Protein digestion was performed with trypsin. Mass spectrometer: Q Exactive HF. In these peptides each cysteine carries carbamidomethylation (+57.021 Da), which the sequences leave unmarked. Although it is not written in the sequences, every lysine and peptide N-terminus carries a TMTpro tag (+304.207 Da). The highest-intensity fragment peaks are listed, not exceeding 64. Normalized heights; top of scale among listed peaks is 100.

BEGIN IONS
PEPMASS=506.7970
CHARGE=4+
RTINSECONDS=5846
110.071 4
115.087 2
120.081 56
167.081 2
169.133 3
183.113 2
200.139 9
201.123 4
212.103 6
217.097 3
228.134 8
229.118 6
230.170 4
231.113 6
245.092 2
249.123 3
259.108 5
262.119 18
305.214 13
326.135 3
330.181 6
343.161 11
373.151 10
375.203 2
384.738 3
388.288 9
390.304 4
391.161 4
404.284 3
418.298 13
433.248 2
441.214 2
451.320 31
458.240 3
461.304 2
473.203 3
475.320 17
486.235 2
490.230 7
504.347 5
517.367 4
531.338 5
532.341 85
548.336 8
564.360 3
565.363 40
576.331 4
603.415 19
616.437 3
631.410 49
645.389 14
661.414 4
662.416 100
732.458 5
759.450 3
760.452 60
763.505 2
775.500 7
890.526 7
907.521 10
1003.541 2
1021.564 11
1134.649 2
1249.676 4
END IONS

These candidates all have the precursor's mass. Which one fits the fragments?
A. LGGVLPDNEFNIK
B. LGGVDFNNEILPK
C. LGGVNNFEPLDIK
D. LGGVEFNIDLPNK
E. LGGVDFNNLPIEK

Option D, LGGVEFNIDLPNK. Compare the matched b and y ions: 5 for A, 5 for B, 5 for C, 14 for D and 5 for E.

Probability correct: 99%
Annotation: 451.320 y1, 565.363 y2, 662.416 y3, 775.500 y4, 890.526 y5, 418.298 b1, 475.320 b2, 532.341 b3, 631.410 b4, 760.452 b5, 907.521 b6, 1021.564 b7, 1134.649 b8, 1249.676 b9, 548.336 y2-NH3, 645.389 y3-NH3, 390.304 a1, 504.347 a3, 603.415 a4, 732.458 a5, 200.139 internal NI-CO, 201.123 internal VE-CO, 212.103 internal PN, 228.134 internal NI, 229.118 internal VE, 262.119 internal FN, 343.161 internal NID, 373.151 internal EFN-H2O, 375.203 internal FNI, 391.161 internal EFN, 490.230 internal VEFN, 120.081 immonium F, 305.214 whole tag